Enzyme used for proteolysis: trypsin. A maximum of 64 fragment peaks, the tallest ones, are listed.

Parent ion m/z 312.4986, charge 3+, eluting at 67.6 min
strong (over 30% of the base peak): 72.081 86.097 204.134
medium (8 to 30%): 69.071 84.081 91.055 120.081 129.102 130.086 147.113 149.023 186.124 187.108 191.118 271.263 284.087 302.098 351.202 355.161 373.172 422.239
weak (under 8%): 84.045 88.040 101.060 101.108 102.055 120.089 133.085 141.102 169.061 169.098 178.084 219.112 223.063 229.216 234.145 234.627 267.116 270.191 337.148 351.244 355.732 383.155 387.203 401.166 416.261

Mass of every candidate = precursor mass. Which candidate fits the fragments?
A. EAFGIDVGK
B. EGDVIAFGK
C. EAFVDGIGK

B fits best. b and y ion matches: 2 for A, 6 for B and 2 for C.

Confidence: 0.99
Annotated peaks: Imm-L/I (86.10), y2 (204.13), Imm-V (72.08), y4 (422.24), Imm-F (120.08), y1-H2O (129.10), b3-H2O (284.09), y3 (351.20), Imm-K-NH3 (84.08), b3 (302.10), y1 (147.11), y2-H2O (186.12), a4 (373.17), internal-AF-CO (191.12), y2-NH3 (187.11), y1-NH3 (130.09), Imm-D (88.04), b4 (401.17), Imm-E-H2O (84.05), b2-H2O (169.06), internal-AF (219.11), b4-H2O (383.16), a1 (102.06), Imm-K (101.11)